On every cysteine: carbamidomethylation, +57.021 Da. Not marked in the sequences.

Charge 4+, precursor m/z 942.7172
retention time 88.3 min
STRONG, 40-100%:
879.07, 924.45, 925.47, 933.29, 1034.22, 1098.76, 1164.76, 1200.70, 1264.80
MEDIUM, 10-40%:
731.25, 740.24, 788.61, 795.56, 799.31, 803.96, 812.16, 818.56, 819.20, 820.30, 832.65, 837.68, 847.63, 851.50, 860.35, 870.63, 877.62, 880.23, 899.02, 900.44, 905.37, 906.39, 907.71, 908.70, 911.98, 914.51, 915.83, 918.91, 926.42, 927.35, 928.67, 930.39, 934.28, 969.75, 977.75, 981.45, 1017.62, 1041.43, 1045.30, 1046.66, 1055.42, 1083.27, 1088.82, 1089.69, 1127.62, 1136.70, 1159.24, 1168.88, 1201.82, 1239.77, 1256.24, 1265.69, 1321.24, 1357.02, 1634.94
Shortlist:
#1 FKPFFPYQALQGFEEDEELIHIQQWALTEGR isolated at M+1 - toss-up
#2 FKPFFPYQALQ[Deamidated]GFEEDEELIHIQQWALTEGR - long shot
#3 FKPFFPYQ[Deamidated]ALQGFEEDEELIHIQQWALTEGR - long shot
Organism: Mus musculus | Neutral mass: 3766.840 Da (M+1 peak)
Labelled peaks, taking the likeliest candidate:
  1200.70 y20^2+
  1164.76 y29^3+
  1034.22 y17^2+
  1098.76 y18^2+
  1264.80 y21^2+
  969.75 y16^2+
  1321.24 y22^2+
  1239.77 b10
  915.83 b15^2+
  927.35 b7
  1041.43 b25^3+
  911.98 y15^2+
  1357.02 y23^2+
  1055.42 b8
  847.63 y14^2+

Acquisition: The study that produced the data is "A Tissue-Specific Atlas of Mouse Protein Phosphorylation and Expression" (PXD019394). The sample was taken from Mus musculus. The peptides result from digestion with trypsin. Acquisition details: instrument LTQ Orbitrap, fragmentation CID. Fragment tolerance: 0.5 m/z.